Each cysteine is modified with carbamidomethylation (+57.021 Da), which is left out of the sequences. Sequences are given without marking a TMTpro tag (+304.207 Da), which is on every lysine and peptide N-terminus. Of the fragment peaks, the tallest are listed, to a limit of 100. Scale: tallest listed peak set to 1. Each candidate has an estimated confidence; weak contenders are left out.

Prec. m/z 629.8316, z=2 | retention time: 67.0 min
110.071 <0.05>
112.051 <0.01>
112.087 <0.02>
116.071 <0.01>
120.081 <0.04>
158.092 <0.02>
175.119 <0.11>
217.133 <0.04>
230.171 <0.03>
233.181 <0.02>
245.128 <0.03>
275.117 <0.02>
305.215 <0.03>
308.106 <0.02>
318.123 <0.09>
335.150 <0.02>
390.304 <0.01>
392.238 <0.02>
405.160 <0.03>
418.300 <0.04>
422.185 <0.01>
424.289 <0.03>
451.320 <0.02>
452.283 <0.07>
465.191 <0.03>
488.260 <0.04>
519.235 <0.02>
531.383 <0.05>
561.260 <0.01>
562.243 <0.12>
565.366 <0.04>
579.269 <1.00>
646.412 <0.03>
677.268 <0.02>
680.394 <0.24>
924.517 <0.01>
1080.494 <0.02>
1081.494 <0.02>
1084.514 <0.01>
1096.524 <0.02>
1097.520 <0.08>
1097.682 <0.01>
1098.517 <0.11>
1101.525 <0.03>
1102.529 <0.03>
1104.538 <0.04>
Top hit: FIDPFCR
P(correct): 99%
Modifications: only the fixed ones
Calculated mass: 1257.6501 Da
Matched intensity: 73%
Cleavages seen: 5 of 6
From protein: Ribosomal RNA processing protein 1 homolog A (RRP1, P56182)
Neutral mass: 1257.649 Da
Residues the ladder does not order: P4-F5
Fragment assignments:
y4: 579.27
b3: 680.39
y4-NH3: 562.24
y1: 175.12
y2-NH3: 318.12
b1: 452.28
imm(F): 120.08
b2: 565.37
internal PF-CO: 217.13
internal PF: 245.13
internal PFC: 405.16
y3-NH3: 465.19
cleaved tag: 305.22
a1: 424.29
y1-NH3: 158.09
y2: 335.15
y5-NH3: 677.27
imm(R-NH3): 112.09
internal FC: 308.11
b5: 924.52
y4-H2O: 561.26

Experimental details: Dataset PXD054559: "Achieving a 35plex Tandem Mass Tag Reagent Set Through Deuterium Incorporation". The sample was sourced from Homo sapiens. Conditions of this sample: material: cells. Proteolytic enzyme: trypsin. Fragmentation: HCD.